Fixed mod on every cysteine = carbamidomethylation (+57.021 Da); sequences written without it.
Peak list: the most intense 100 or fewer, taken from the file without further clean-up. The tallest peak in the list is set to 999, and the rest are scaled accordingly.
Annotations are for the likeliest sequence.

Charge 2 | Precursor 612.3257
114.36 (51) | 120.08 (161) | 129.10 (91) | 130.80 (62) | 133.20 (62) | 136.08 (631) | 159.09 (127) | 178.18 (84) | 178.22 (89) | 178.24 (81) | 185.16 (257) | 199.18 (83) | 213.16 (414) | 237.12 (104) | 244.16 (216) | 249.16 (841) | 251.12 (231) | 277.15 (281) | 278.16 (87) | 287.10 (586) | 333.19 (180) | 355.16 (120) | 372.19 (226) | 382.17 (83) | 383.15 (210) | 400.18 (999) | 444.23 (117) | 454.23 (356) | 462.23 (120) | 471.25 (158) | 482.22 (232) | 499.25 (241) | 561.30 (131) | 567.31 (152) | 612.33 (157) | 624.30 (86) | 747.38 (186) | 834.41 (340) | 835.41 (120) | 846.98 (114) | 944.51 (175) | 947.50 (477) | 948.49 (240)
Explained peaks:
129.10 → y(1)-H2O
136.08 → Imm-Y
159.09 → Imm-W
249.16 → a(2)
277.15 → b(2)
278.16 → b(2) isotope
333.19 → y(2)
444.23 → y(3)-H2O
462.23 → y(3)
561.30 → y(4)
612.33 → p^2
747.38 → y(5)
834.41 → y(6)
835.41 → y(6) isotope
947.50 → y(7)
Shortlist:
1. LYLSWVEWK (confidence 0.99)
Chemical formula: C62H86N12O14; Theoretical neutral mass: 1222.6386 Da; Precursor mass error: -1.5 ppm; Explained intensity: 40%; Protein match: Perilipin-2 (PLIN2, Q99541); Residues: 281-289; Observed mass: 1222.637 Da; Order not fixed by the main ion series: L1-Y2, W8-K9

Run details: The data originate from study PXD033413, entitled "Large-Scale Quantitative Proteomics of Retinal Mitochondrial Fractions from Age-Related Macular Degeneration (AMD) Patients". Organism: Homo sapiens. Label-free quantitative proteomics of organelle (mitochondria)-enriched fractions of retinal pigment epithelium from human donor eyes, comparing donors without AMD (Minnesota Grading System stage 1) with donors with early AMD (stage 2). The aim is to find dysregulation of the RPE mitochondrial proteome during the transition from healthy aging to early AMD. Conditions of this sample: material: retinal pigment epithelium, organelle-enriched fraction; clinical group: no AMD (Minnesota Grading System stage 1). The enzyme used for digestion was trypsin. The mass spectrometer used for acquisition was Orbitrap Fusion Lumos.